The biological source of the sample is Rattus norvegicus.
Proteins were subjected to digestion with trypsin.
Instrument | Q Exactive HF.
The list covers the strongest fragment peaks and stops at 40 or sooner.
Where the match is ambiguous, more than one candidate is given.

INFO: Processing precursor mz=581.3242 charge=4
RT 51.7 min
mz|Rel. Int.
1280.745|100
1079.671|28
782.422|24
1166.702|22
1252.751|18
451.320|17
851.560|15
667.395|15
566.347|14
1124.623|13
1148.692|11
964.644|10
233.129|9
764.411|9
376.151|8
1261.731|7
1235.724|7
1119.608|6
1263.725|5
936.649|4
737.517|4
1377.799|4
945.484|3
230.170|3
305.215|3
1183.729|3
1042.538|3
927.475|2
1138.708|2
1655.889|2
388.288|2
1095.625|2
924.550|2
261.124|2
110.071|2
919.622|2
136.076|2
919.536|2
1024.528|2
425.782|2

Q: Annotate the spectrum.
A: {"b6": 1280.745, "b4": 1079.671, "y4": 782.422, "b5": 1166.702, "a6": 1252.751, "y1": 451.320, "b2": 851.560, "y3": 667.395, "y2": 566.347, "b5-H2O": 1148.692, "b3": 964.644, "int. PY-CO": 233.129, "y4-H2O": 764.411, "int. PYD": 376.151, "b6-NH3": 1263.725, "a3": 936.649, "b1": 737.517, "b7": 1377.799, "y5": 945.484, "cleaved tag": 305.215, "y6": 1042.538, "y5-H2O": 927.475, "a5": 1138.708, "b9": 1655.889, "int. PY": 261.124, "immonium Y": 136.076, "y6-H2O": 1024.528}

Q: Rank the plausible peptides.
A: [+304.2071]-K[+304.2071]NIDSNPYDTDK[+304.2071]
Reliability: confident

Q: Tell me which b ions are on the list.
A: b1, b2, b3, b4, b5, b6, b7 and b9.

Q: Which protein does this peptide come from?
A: Vesicle-fusing ATPase (Nsf, Q9QUL6), residues 105 to 116; number of other genes with the same peptide: 1.